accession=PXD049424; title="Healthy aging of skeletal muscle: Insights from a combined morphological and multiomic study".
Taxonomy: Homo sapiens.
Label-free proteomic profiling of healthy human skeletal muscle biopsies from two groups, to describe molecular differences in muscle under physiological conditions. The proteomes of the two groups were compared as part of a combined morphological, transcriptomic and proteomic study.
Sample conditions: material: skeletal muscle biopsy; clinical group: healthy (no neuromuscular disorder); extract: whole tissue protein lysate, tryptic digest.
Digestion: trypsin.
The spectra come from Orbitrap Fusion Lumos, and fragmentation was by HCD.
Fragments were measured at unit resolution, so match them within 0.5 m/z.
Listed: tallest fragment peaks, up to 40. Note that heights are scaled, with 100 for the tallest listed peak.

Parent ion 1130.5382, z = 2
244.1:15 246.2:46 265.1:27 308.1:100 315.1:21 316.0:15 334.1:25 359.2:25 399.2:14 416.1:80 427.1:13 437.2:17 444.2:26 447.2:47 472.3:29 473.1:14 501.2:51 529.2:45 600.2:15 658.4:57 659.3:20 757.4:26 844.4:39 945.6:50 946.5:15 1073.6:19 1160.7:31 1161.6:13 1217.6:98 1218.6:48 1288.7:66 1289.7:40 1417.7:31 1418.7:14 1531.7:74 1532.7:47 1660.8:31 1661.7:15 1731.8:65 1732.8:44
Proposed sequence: YTC(+47.98)LAENEAGSQTSVGELIVK [0.90]
PTMs: trioxidation on C3
Elemental formula: C94H154N24O38S
Error: +1.9 ppm
Source protein: Titin (TTN, Q8WZ42)
Protein positions: 4921-4941
Protein's organism: Homo sapiens
Annotation: y2 +VK 246.2, y3 +I 359.2, y4 +L 472.3, y6 +GE 658.4, y7 +V 757.4, y8 +S 844.4, y9 +T 945.6, y10 +Q 1073.6, y11 +S 1160.7, y12 +G 1217.6, y13 +A 1288.7, y14 +E 1417.7, y15 +N 1531.7, y16 +E 1660.8, y17 +A 1731.8, b2 +YT 265.1, b3 +C(+47.98) 416.1, b4 +L 529.2, b5 +A 600.2, y6 13C 659.3, y9 13C 946.5, y11 13C 1161.6, y12 13C 1218.6, y13 13C 1289.7, y14 13C 1418.7, y15 13C 1532.7, y16 13C 1661.7, y17 13C 1732.8